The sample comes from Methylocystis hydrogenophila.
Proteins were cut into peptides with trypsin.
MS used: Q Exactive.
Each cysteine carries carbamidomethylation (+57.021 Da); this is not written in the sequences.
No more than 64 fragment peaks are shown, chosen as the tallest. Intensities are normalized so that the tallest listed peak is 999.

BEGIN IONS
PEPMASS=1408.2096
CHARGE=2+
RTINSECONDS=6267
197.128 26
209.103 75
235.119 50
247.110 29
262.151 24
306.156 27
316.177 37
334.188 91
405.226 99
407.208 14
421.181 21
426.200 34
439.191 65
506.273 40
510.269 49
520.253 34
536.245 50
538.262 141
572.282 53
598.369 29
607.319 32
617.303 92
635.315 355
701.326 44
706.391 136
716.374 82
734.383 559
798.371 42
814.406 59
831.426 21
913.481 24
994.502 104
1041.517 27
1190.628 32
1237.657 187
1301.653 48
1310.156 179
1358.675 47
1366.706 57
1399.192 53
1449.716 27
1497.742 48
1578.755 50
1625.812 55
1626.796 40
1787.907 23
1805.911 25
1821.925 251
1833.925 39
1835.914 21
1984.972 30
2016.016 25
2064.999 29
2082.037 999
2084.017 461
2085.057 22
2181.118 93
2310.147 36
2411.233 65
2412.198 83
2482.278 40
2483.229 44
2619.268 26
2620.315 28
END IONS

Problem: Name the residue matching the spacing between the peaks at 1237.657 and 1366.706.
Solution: Observed difference: 129.049. Matching residue: glutamate (E). Residue mass: 129.043.

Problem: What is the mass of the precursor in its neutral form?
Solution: 2814.405 Da. Working: subtract the proton mass 1.00728 from the m/z, then multiply by 2.

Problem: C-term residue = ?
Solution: Arginine, R.

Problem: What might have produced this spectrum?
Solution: VPHATEVPYPVQMEPNLVIEFYSR - very strong

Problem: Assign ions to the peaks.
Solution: 197.128 = b2, 209.103 = HA internal, 235.119 = PH internal, 262.151 = y2, 306.156 = PHA internal, 316.177 = b3-H2O, 334.188 = b3, 405.226 = b4, 407.208 = y3-H2O, 439.191 = HATE internal, 506.273 = b5, 536.245 = PHATE internal, 572.282 = y4, 607.319 = a6, 617.303 = b6-H2O, 635.315 = b6, 701.326 = y5, 706.391 = a7, 716.374 = b7-H2O, 734.383 = b7, 814.406 = y6, 831.426 = b8, 913.481 = y7, 994.502 = b9, 1041.517 = y17^2, 1190.628 = b11, 1237.657 = y10, 1301.653 = b12-NH3, 1310.156 = y22^2, 1358.675 = y23^2, 1366.706 = y11, 1399.192 = precursor-H2O^2, 1449.716 = b13, 1497.742 = y12, 1578.755 = b14, 1625.812 = y13, 1821.925 = y15, 1984.972 = y16, 2064.999 = y17-NH3, 2082.037 = y17, 2181.118 = y18, 2310.147 = y19, 2411.233 = y20, 2619.268 = y22

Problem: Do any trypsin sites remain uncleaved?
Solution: Zero.

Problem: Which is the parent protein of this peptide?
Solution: Small ribosomal subunit protein uS4 (rpsD, A0A9W6GWL6, Methylocystis echinoides), residues 182 to 205; the same sequence is also encoded elsewhere (other genes: 1).

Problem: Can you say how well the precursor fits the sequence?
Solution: We calculate m/z 1408.2098, so the error is -0.2 ppm.